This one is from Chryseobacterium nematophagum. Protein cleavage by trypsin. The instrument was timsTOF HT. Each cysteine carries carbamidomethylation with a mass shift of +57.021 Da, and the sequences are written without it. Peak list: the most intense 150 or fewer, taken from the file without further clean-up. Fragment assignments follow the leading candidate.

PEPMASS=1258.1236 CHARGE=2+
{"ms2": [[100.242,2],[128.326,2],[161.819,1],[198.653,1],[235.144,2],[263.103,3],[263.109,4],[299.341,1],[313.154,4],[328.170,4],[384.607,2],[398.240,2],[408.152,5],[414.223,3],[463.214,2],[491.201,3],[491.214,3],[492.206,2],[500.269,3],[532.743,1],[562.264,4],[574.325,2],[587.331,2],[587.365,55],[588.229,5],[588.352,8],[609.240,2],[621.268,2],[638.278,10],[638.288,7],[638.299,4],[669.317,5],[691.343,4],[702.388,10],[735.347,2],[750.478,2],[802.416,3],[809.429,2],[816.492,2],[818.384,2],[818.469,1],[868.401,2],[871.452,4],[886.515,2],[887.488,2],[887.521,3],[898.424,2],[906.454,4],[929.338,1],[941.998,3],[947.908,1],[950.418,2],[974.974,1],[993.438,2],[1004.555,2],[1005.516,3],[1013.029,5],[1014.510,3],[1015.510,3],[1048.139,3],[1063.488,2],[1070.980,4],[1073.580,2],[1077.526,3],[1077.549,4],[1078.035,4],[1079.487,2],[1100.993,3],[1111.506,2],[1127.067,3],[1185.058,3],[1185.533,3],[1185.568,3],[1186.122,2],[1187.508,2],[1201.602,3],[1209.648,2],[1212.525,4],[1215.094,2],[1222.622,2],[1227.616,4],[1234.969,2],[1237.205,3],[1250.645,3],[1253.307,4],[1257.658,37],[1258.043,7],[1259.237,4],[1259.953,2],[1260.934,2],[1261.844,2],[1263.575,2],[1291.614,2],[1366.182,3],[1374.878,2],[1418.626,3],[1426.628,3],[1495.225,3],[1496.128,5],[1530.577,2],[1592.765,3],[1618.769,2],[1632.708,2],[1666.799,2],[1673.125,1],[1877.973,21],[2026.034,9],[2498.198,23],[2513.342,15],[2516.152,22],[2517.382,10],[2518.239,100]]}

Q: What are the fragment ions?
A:
263.103,b2
313.154,internal-PSQ
328.170,internal-PMV
491.214,b4
587.365,y5
638.278,b5
669.317,internal-PSQINE
702.388,y6
735.347,b6
886.515,y8
898.424,b15-H2O++
950.418,b8
1013.029,y17++
1077.549,y18++
1127.067,y19++
1185.058,b20++
1185.568,b20++ isotope
1209.648,y10
1426.628,b12-NH3
1877.973,y16

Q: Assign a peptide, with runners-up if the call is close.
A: DFVEFPSQINEHWALDPMVLK (high)